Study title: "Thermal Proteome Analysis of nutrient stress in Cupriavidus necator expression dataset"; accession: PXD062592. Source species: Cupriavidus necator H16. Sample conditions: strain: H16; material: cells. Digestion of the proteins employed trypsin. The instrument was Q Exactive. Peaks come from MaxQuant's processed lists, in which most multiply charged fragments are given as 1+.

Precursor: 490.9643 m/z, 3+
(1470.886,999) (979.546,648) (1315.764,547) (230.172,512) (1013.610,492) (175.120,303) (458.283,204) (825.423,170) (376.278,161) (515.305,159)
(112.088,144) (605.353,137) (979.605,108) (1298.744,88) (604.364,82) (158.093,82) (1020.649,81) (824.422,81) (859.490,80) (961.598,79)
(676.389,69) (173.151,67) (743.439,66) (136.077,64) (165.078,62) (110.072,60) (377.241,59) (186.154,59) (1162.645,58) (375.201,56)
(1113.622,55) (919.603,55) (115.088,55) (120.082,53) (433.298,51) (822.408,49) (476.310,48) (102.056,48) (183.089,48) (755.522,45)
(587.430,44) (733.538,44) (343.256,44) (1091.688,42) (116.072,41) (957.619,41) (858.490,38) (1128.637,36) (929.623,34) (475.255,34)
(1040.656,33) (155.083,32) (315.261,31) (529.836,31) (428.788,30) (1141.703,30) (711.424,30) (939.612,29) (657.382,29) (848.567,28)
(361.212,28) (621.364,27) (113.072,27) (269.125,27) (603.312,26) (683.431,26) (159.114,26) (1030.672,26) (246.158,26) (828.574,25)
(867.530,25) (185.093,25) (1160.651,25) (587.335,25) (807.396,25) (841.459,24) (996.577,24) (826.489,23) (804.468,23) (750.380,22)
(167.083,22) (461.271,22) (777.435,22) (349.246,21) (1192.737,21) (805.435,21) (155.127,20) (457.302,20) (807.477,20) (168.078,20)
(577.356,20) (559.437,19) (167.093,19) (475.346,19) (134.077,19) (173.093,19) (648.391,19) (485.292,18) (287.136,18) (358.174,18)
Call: [TMT6plex]-LDGPVRGNGK[TMT6plex] (near certain)
Modified residues: a TMT 6/10/11-plex tag on the N-terminus and a TMT 6/10/11-plex tag on K10 | Formula: C58[13C]8H113N17[15N]2O18 | Calculated monoisotopic mass: 1469.8720 Da | Mass error: -0.6 ppm | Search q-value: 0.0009 | Observed mass: 1469.871 Da
Assigned peaks: 376.278 y1+ | 433.298 y2+ | 604.364 y4+ | 1013.610 y8+ | 1128.637 y9+ | 343.256 b1+ | 458.283 b2+ | 515.305 b3+ | 711.424 b5+ | 867.530 b6+ | 587.335 y4-NH3+ | 743.439 y5-NH3+ | 996.577 y8-NH3+ | 315.261 a1+ | 683.431 a5+ | 485.292 precursor-NH3+++ | 1470.886 precursor+ | 112.088 imm. R-NH3 | 230.172 cleaved tag